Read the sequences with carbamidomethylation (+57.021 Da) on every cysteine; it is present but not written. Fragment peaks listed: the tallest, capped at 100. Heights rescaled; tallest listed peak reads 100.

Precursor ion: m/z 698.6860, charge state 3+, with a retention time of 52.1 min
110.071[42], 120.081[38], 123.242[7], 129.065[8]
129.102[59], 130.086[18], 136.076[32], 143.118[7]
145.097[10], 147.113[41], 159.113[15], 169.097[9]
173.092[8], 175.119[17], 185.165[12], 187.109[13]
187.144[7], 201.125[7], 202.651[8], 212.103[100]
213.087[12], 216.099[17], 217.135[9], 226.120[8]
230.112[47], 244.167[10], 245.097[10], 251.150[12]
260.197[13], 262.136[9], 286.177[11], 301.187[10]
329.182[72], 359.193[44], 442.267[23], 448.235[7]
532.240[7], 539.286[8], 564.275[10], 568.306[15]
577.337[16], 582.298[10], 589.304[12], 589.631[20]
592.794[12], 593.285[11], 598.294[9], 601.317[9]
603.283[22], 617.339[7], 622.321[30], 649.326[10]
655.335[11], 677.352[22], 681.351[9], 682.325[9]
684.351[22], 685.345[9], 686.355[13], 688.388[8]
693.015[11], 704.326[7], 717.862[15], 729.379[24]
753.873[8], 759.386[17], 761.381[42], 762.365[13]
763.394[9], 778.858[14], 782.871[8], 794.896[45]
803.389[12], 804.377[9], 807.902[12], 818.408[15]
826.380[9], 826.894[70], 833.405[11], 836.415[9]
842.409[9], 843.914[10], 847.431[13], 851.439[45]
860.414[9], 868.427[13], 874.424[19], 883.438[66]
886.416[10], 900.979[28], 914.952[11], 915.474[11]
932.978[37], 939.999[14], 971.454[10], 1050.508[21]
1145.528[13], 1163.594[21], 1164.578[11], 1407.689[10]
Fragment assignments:
m/z 147.113: y1 +K
m/z 262.136: y2 +D
m/z 359.193: y3 +P
m/z 603.283: y5 +PM(ox)
m/z 759.386: y7 +GV
m/z 971.454: y9 +PD
m/z 564.275: y10(2+) +R
m/z 592.794: y11(2+) +G
m/z 649.326: y12(2+) +L
m/z 717.862: y13(2+) +H
m/z 761.381: y14(2+) +S
m/z 826.894: y15(2+) +M
m/z 883.438: y16(2+) +L
m/z 932.978: y17(2+) +V
m/z 622.321: y17(3+)
m/z 230.112: b2 +(carb)-SV
m/z 329.182: b3 +V
m/z 442.267: b4 +L
m/z 868.427: b16(2+)
m/z 129.102: y1-18
m/z 130.086: y1-17
m/z 539.286: y5-64
m/z 684.351: y6-18
m/z 729.379: y14-64(2+)
m/z 794.896: y15-64(2+)
m/z 851.439: y16-64(2+)
m/z 874.424: y16-18(2+)
m/z 900.979: y17-64(2+)
m/z 212.103: b2-18
m/z 301.187: a3
m/z 677.352: precursor-64(3+)
m/z 693.015: precursor-17(3+)
m/z 213.087: PD internal
m/z 245.097: PM(ox) internal
m/z 251.150: HL internal
m/z 110.071: immonium H
Candidate sequences:
  (carb)-SVVLMSHLGRPDGVPM(ox)PDK [80%]
  (carb)-SVVLMSHLGRPDGVP(ox)MPDK [5%]
  other [15%]
The site of the modification is ambiguous.
Measured neutral mass: 2093.036 Da

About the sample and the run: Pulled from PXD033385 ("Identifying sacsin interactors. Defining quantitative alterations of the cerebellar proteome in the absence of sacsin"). The study's record names Homo sapiens and Mus musculus. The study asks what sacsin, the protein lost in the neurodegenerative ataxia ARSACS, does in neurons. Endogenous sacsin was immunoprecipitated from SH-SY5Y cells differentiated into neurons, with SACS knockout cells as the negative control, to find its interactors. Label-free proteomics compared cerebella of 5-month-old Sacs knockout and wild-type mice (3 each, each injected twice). Conditions of this sample: strain: C57BL/6; material: cerebellum; genotype: Sacs knockout; extract: whole tissue lysate (8 M urea); method: Orbitrap Exploris 480. Protease: trypsin. MS2 fragmentation method: HCD.